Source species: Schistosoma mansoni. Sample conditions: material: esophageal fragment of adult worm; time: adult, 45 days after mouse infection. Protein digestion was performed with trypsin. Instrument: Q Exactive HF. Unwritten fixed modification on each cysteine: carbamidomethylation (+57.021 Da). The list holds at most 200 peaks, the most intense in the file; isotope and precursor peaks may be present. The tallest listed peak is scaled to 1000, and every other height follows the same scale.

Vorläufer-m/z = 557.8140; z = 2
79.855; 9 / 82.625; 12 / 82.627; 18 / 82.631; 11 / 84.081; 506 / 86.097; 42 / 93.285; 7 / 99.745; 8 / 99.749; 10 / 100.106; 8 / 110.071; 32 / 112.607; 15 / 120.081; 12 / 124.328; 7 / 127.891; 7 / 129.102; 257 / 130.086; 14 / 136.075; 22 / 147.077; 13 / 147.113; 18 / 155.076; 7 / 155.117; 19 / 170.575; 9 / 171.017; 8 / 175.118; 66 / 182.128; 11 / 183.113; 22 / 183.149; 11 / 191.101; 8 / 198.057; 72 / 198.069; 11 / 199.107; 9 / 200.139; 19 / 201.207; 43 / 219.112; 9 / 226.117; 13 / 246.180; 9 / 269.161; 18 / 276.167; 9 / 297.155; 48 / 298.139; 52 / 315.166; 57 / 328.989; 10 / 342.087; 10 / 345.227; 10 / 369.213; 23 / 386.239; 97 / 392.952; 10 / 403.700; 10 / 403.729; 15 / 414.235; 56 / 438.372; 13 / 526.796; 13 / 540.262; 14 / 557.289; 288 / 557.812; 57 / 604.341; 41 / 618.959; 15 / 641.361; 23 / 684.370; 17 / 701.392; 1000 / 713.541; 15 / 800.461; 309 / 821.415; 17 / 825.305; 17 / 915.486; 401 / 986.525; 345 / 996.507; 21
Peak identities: imm. K-NH3 (84.08) | imm. L/I (86.10) | y1 (175.12) | b2-H2O (182.13) | b2-NH3 (183.11) | b2 (200.14) | internal PQ (226.12) | y2 (276.17) | b3-H2O (297.16) | b3-NH3 (298.14) | b3 (315.17) | a4 (386.24) | b4 (414.24) | parent++ (557.81) | y5 (604.34) | y6-NH3 (684.37) | y6 (701.39) | y7 (800.46) | y8 (915.49) | y9 (986.53)
Sequence: KADVPQLSTR (99%)
Mods: none | Mass error: -0.7 ppm | Intensity explained: 72% | Bond coverage: 7 of 9 | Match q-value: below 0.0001 | Protein: Small ribosomal subunit protein uS10 (Q15EU0) | Position in protein: 5-14 | Organism: Schistosoma mansoni | Stretches of unproven order: Q6-S8